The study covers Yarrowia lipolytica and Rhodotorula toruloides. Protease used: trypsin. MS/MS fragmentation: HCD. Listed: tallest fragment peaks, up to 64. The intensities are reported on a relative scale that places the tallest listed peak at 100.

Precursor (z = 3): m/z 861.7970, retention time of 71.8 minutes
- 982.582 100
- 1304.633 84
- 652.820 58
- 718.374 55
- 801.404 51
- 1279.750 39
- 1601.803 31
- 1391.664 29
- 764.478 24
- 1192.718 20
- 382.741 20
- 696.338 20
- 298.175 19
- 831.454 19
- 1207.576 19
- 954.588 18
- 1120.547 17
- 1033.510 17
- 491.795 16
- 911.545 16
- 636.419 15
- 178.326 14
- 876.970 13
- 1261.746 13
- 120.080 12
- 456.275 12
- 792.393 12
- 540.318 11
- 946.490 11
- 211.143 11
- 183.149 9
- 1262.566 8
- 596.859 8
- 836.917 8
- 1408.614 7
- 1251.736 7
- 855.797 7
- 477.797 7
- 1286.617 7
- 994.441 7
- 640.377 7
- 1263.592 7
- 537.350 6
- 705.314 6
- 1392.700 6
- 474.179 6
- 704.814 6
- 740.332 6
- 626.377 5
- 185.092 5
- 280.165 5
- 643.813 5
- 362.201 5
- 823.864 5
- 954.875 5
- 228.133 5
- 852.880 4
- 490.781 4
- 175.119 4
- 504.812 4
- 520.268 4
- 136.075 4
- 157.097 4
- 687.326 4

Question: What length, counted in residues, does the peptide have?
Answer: The peptide has 25 residues.

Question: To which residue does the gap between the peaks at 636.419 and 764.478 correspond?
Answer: It works out to 128.059, which fits glutamine (Q) (residue mass 128.059).

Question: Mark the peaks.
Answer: y3 +SQK (362.201), y5 +SA (520.268), y7 +PT (718.374), y8 +L (831.454), y9 +D (946.490), y10 +S (1033.510), y11 +S (1120.547), y12 +S (1207.576), y13 +P (1304.633), y13^2 (652.820), y14 +S (1391.664), y14^2 (696.338), y16 +PL (1601.803), y16^2 (801.404), y17^2 +A (836.917), b5 (537.350), b6 +V (636.419), b7 +Q (764.478), b7^2 (382.741), b8 +F (911.545), b8^2 (456.275), b9 +A (982.582), b9^2 (491.795), b10^2 +P (540.318), b11 +L (1192.718), b11^2 (596.859), b12 +S (1279.750), b12^2 (640.377), b17^2 (876.970), y13-H2O (1286.617), y13-H2O^2 (643.813), y14-H2O^2 (687.326), y16-H2O^2 (792.393), b12-H2O (1261.746), a9 (954.588), precursor-H2O^3 (855.797), internal-SP-CO (157.097), internal-PL-CO (183.149), internal-SP (185.092), internal-PL (211.143), internal-VQ (228.133), internal-PLS-H2O (280.165), internal-PLS (298.175), internal-PSSSD (474.179), imm. F (120.080)

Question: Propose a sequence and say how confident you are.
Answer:
  PRVALVQFAPLSPSSSDLPTSASQK | very strong, 99%

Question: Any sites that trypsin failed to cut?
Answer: 1 altogether: after R2.

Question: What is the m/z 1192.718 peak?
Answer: What appears at m/z 1192.718 is b11, namely the first 11 residues (PRVALVQFAPL), charge 1+.